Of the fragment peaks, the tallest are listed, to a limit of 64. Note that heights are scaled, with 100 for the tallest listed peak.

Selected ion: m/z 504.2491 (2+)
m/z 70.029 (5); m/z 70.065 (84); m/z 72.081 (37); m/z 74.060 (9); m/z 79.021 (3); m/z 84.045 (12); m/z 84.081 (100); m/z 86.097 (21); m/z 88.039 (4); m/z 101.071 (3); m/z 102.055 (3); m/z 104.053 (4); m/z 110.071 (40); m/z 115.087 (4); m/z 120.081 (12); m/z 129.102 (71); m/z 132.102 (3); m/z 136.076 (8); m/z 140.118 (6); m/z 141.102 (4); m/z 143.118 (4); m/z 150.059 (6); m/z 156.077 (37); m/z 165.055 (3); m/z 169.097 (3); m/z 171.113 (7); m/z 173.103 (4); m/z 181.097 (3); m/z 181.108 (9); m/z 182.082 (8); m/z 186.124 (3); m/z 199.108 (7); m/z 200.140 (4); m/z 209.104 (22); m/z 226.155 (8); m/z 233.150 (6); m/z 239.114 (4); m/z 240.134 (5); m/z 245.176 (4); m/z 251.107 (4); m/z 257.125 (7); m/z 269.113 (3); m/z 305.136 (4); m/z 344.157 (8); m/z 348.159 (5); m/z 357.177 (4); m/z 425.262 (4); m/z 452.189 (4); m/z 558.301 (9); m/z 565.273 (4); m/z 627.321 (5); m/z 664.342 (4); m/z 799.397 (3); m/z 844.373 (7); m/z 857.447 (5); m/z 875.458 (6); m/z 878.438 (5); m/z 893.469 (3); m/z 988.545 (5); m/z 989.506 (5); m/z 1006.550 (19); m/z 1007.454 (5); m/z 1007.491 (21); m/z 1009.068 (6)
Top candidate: HANELVSTH
Posterior probability: 0.99
Molecular formula: C42H66N14O15; Precursor mass error: +0.4 ppm; Bond coverage: 6 of 8; Protein match: Fizzy-related protein homolog (FZR1, Q9UM11); Position in protein: 410-418
Ion assignments: 72.081: V immonium; 74.060: T immonium; 84.045: E-H2O immonium; 86.097: L/I immonium; 102.055: E immonium; 110.071: H immonium; 156.077: y(1); 181.108: a(2); 209.104: b(2); 239.114: y(2)-H2O; 257.125: y(2); 305.136: b(3)-H2O; 344.157: y(3); 357.177: int. NEL; 452.189: b(4); 565.273: b(5); 664.342: b(6); 799.397: y(7); 1007.491: precursor

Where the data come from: Species in the dataset: Homo sapiens and Human immunodeficiency virus 1. Conditions of this sample: strain: CD4.221-C*12:02; material: B lymphoblastoid cells; treatment: HIV-1 NL4-3 PolV472A infection; genotype: virus Pol V472A mutant; time: 3 days post infection; extract: HLA class I peptides (W6/32 immunoprecipitation); fraction: even fraction pool. Peptides analyzed as is, no protease digest. MS instrument: Q Exactive HF.